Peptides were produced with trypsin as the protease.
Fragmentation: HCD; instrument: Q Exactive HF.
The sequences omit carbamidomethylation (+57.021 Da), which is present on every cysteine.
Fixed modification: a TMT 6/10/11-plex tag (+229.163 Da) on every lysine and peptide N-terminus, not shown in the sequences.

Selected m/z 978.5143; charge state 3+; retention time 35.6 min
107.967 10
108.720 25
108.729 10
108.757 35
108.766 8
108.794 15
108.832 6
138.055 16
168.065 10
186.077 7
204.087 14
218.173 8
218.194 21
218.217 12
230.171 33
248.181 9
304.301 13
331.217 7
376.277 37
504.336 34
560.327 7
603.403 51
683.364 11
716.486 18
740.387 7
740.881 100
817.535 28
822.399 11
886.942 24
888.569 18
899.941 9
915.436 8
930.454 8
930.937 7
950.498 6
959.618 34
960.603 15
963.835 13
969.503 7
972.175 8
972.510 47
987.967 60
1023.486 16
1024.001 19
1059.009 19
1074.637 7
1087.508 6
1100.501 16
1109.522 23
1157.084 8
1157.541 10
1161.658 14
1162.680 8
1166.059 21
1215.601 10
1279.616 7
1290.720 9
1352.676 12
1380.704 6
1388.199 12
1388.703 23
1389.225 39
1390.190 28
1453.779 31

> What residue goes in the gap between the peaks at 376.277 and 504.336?
The spacing of 128.059 matches glutamine (Q), whose residue mass is 128.059.

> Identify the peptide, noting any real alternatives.
TGSTSSKEEDYESDAATIVQK
Confidence in the match: 99%
Not ruled out: none found

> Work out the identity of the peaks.
376.28 -> y1 +K, 504.34 -> y2 +Q, 603.40 -> y3 +V, 716.49 -> y4 +I, 817.54 -> y5 +T, 888.57 -> y6 +A, 959.62 -> y7 +A, 1074.64 -> y8 +D, 1161.66 -> y9 +S, 1290.72 -> y10 +E, 1453.78 -> y11 +Y, 331.22 -> b1 +T, 683.36 -> b9 2+, 740.88 -> b10 2+ +D, 822.40 -> b11 2+ +Y, 886.94 -> b12 2+ +E, 930.45 -> b13 2+ +S, 987.97 -> b14 2+ +D, 1023.49 -> b15 2+ +A, 1059.01 -> b16 2+ +A, 1109.52 -> b17 2+ +T, 1166.06 -> b18 2+ +I, 1215.60 -> b19 2+ +V, 1279.62 -> b20 2+ +Q, 1100.50 -> b17-H2O 2+, 1157.54 -> b18-NH3 2+, 972.51 -> precursor-H2O 3+, 230.17 -> tag ion

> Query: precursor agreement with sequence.
Using the theoretical m/z of 978.5113, one obtains an error of +3.0 ppm.

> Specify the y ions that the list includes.
y1, y2, y3, y4, y5, y6, y7, y8, y9, y10 and y11.

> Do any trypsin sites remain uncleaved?
Yes, 1; the enzyme did not cut after K7.